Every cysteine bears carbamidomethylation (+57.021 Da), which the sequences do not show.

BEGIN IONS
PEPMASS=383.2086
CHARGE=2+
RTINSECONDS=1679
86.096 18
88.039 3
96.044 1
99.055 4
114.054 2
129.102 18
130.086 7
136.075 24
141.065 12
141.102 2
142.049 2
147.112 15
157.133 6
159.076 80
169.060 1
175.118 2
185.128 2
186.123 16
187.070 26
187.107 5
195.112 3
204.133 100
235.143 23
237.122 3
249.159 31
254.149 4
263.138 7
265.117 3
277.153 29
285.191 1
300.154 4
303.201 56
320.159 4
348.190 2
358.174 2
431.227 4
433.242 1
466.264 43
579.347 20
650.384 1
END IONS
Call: DALYVGK (confidence 99%)
Modifications: none
Elemental formula: C35H56N8O11
Theoretical neutral mass: 764.4069 Da
Precursor error: -5.5 ppm
Order not shown by the fragments: none
Fragment matches: y1 (147.112); y2 (204.133); y3 (303.201); y4 (466.264); y5 (579.347); y6 (650.384); b2 (187.070); b3 (300.154); y1-H2O (129.102); y1-NH3 (130.086); y2-H2O (186.123); y2-NH3 (187.107); y3-H2O (285.191); b2-H2O (169.060); a1 (88.039); a2 (159.076); internal-AL-CO (157.133); internal-AL (185.128); internal-YV-CO (235.143); internal-LY-CO (249.159); internal-YV (263.138); internal-LY (277.153); internal-YVG (320.159); internal-ALY (348.190); internal-LYVG (433.242); L/I immonium (86.096); Y immonium (136.075)

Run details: Digestion: trypsin. Tandem mass spectra were obtained on Orbitrap Fusion Lumos by means of HCD fragmentation.